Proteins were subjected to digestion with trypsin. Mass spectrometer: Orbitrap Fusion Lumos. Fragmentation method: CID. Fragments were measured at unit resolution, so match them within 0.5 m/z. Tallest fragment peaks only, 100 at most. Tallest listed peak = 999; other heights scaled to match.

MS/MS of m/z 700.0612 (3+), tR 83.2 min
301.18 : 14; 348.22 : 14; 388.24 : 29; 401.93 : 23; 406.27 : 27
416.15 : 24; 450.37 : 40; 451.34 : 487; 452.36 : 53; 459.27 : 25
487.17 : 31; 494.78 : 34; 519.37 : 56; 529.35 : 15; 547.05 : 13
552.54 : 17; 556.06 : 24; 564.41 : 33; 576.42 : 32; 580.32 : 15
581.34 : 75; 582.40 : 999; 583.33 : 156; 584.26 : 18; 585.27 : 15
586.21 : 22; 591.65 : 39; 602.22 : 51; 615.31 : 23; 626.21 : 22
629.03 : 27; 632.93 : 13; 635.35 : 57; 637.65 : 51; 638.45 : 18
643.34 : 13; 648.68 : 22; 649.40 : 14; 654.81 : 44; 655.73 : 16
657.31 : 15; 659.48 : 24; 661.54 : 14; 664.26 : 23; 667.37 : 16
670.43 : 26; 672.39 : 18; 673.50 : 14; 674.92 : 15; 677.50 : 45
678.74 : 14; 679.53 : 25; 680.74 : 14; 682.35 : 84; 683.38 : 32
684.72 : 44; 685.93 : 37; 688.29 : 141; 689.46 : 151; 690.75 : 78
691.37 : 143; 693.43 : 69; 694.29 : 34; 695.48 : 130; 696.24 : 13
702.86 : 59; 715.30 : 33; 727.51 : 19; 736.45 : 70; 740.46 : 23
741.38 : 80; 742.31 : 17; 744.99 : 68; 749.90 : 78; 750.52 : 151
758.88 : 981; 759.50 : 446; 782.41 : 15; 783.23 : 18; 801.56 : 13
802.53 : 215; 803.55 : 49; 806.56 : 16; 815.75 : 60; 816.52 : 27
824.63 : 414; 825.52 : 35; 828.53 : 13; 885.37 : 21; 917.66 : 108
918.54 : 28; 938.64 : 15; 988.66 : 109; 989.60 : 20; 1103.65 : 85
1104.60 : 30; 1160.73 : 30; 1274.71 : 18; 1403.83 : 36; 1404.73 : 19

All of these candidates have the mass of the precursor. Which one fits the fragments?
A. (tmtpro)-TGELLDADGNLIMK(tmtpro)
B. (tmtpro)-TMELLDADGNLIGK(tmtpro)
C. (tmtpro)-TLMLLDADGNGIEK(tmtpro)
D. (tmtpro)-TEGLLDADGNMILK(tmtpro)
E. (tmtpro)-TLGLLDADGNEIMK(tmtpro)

E

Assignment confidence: very strong
Fragment ions:
582.40 → y2
758.88 → b12++
451.34 → y1
824.63 → b13++ or y4
802.53 → b5
583.33 → y2 13C
689.46 → b4
695.48 → y3
988.66 → b7
917.66 → b6
1103.65 → b8
749.90 → b12-H2O++
519.37 → b2
452.36 → y1 13C
803.55 → b5 13C
677.50 → y3-H2O
1403.83 → b11
564.41 → y2-H2O
576.42 → b3
1160.73 → b9
1104.60 → b8 13C
918.54 → b6 13C
406.27 → b1
556.06 → y7++
989.60 → b7 13C
1404.73 → b11 13C
1274.71 → b10